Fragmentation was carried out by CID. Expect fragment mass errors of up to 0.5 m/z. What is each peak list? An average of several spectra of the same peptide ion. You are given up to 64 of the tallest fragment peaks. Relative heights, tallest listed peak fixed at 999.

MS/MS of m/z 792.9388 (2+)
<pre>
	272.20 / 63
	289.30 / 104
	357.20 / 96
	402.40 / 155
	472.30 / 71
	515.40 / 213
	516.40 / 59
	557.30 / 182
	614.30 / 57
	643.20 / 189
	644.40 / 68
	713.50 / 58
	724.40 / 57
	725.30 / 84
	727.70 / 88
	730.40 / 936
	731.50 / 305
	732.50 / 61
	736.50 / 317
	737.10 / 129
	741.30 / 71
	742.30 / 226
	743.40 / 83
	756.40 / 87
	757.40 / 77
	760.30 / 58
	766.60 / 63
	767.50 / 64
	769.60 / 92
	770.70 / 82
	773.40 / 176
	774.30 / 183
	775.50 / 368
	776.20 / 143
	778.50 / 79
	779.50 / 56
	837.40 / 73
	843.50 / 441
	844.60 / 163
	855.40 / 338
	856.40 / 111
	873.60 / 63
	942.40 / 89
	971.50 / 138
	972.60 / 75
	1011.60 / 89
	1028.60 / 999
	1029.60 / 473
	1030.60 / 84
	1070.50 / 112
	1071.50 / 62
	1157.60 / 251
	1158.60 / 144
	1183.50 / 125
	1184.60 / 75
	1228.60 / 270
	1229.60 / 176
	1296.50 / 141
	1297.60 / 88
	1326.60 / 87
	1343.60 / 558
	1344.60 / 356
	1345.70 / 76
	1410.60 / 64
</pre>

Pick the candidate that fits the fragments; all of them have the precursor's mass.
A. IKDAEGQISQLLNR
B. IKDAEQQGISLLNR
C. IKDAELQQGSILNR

A (IKDAEGQISQLLNR).

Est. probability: 99%
Fragment matches: 289.30 (y2); 402.40 (y3); 515.40 (y4); 643.20 (y5); 730.40 (y6); 843.50 (y7); 971.50 (y8); 1028.60 (y9); 1157.60 (y10); 1228.60 (y11); 1343.60 (y12); 736.50 (y13++); 357.20 (b3); 557.30 (b5); 614.30 (b6); 742.30 (b7); 855.40 (b8); 942.40 (b9); 1070.50 (b10); 1183.50 (b11); 1410.60 (b13); 272.20 (y2-NH3); 713.50 (y6-NH3); 1011.60 (y9-NH3); 1326.60 (y12-NH3); 724.40 (b7-H2O); 725.30 (b7-NH3); 837.40 (b8-H2O); 516.40 (y4 isotope); 731.50 (y6 isotope); 743.40 (b7 isotope); 844.60 (y7 isotope); 856.40 (b8 isotope); 972.60 (y8 isotope); 1029.60 (y9 isotope); 1071.50 (b10 isotope); 1158.60 (y10 isotope); 1184.60 (b11 isotope); 1229.60 (y11 isotope); 1344.60 (y12 isotope)